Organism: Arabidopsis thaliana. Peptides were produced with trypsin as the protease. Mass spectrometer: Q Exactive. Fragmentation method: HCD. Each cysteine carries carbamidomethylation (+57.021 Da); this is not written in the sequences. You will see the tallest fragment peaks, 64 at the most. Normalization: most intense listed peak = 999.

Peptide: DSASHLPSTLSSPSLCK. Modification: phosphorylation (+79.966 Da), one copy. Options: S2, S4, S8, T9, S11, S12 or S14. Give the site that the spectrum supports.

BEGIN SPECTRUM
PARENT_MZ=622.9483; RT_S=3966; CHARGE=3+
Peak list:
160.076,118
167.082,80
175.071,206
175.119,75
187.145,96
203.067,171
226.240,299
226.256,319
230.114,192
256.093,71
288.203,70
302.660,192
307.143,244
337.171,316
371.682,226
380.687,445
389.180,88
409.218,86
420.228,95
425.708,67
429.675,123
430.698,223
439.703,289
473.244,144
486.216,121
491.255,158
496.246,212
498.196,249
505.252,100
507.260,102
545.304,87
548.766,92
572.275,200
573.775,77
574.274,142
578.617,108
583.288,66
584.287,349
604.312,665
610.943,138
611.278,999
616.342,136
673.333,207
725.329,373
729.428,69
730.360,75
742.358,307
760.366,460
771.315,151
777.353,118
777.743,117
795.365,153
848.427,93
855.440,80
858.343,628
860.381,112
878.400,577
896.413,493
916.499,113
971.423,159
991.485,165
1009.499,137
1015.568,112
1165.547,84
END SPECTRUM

A modification at S12 accounts for b11(2+) at 548.766 and y6 at 771.315, whereas one at S11 does not. The ions y5(2+) at 302.660, y4 at 507.260 and y5 at 604.312 fit S12 and not S14. Putting the modification on S12 matches y7 at 858.343, b9 at 896.413 and y8 at 971.423; putting it on T9 does not. Position of the modification: S12. Written out: DSASHLPSTLSS(+79.97)PSLCK.

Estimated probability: 99%
Ions assigned:
175.071  a2
203.067  b2
256.093  b3-18
302.660  y5(2+)
307.143  y2
337.171  y6-98(2+)
380.687  y7-98(2+)
389.180  b8-18(2+)
409.218  int. ASHL
420.228  y3
429.675  y7(2+)
439.703  b9-18(2+)
486.216  y8(2+)
496.246  b10-18(2+)
498.196  b5
505.252  b10(2+)
507.260  y4
548.766  b11(2+)
583.288  a6
604.312  y5
611.278  b6
673.333  y6-98
760.366  y7-98
771.315  y6
777.353  b8-18
795.365  b8
858.343  y7
878.400  b9-18
896.413  b9
971.423  y8
991.485  b10-18
1009.499  b10
1165.547  b12-98